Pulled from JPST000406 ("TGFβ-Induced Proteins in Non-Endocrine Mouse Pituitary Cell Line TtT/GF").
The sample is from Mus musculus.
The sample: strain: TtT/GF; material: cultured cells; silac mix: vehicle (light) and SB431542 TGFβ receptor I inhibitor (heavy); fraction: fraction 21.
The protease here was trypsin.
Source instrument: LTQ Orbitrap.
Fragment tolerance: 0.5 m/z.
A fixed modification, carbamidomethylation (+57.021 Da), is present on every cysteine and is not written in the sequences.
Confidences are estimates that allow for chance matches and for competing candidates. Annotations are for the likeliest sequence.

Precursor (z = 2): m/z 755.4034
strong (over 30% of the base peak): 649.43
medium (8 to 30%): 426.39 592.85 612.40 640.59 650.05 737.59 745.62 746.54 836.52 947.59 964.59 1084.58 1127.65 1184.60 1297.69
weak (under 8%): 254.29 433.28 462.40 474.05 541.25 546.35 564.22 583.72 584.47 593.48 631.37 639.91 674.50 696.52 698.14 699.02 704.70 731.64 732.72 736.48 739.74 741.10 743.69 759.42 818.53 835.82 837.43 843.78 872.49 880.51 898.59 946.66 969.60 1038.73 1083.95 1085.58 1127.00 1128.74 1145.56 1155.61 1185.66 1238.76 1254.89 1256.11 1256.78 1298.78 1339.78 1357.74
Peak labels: 254.29 (y_2); 426.39 (y_4); 541.25 (y_5); 546.35 (b_5); 592.85 (y_11(2+)); 612.40 (y_6); 640.59 (y_12-H2O(2+)); 649.43 (y_12(2+)); 674.50 (b_6); 699.02 (y_13(2+)); 746.54 (prec-H2O(2+)); 836.52 (y_8); 837.43 (y_8+i); 880.51 (b_8-H2O); 898.59 (b_8); 946.66 (y_9-H2O); 947.59 (y_9-NH3); 964.59 (y_9); 969.60 (b_9); 1084.58 (b_10); 1085.58 (b_10+i); 1127.65 (y_10); 1128.74 (y_10+i); 1184.60 (y_11); 1185.66 (b_11); 1238.76 (b_12-H2O); 1256.78 (b_12); 1297.69 (y_12); 1298.78 (y_12+i); 1339.78 (b_13-H2O); 1357.74 (b_13)
Candidate: IVIGYQSHADTATK(+6.02) (0.99)
Modified residues: a heavy SILAC label on K14
Chemical formula: C60[13C]6H106N18O22
Monoisotopic mass: 1508.7930 Da
Matched intensity: 77%
Cleavages seen: 12 of 13
Protein match: Eukaryotic translation initiation factor 4E (Eif4e, P63073)
Location: 193-206
Protein's organism: Mus musculus
Order taken from the database: S7-H8